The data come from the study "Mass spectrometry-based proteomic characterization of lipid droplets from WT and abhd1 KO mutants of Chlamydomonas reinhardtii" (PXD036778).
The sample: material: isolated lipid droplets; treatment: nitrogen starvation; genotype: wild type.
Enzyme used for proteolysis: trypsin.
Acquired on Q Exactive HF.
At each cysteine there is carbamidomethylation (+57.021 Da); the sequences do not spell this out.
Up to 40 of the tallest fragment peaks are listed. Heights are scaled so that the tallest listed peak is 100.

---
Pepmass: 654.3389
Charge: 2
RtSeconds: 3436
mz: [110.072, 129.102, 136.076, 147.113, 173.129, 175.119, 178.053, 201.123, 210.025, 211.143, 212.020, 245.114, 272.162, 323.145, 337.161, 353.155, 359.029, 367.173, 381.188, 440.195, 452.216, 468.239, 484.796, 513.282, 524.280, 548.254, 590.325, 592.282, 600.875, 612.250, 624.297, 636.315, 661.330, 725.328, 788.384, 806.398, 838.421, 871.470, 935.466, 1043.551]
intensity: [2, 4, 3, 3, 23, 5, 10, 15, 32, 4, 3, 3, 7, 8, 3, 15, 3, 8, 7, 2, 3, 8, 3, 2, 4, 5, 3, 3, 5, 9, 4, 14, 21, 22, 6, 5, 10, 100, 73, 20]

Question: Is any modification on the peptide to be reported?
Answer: Yes (oxidation on M9).

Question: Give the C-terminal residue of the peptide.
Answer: Lysine (K).

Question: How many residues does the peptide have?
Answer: Number of residues: 12.

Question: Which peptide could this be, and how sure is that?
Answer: TVATPLLCM(ox)SAK - 99%

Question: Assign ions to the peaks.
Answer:
m/z 129.102: y1-H2O
m/z 147.113: y1
m/z 173.129: a2
m/z 201.123: b2
m/z 272.162: b3
m/z 452.216: y4
m/z 468.239: y8²⁺
m/z 548.254: y5-CH4SO
m/z 612.250: y5
m/z 661.330: y6-CH4SO
m/z 725.328: y6
m/z 838.421: y7
m/z 871.470: y8-CH4SO
m/z 935.466: y8
m/z 1043.551: y10-CH4SO

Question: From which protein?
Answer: AB hydrolase-1 domain-containing protein (CHLRE_12g532200v5, A0A2K3D4X5), residues 397 to 408.